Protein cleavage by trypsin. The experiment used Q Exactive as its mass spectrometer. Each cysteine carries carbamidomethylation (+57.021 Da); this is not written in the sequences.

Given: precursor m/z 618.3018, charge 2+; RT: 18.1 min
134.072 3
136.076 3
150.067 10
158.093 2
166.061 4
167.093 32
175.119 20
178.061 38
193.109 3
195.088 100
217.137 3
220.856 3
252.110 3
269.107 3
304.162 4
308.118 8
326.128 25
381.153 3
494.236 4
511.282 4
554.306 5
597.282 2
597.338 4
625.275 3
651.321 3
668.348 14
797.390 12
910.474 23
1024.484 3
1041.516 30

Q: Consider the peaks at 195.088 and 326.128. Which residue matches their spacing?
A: The gap equals 131.040 and corresponds to methionine (M), which has a residue mass of 131.040.

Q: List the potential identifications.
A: GHMLENHIER (prob. 0.99)

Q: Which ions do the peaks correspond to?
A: 175.12 (y1) | 304.16 (y2) | 554.31 (y4) | 668.35 (y5) | 797.39 (y6) | 910.47 (y7) | 1041.52 (y8) | 195.09 (b2) | 326.13 (b3) | 158.09 (y1-NH3) | 651.32 (y5-NH3) | 1024.48 (y8-NH3) | 308.12 (b3-H2O) | 167.09 (a2) | 252.11 (internal NH) | 269.11 (internal HM) | 381.15 (internal ENH) | 494.24 (internal LENH)

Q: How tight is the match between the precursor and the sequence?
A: +1.1 ppm, based on a calculated m/z of 618.3011.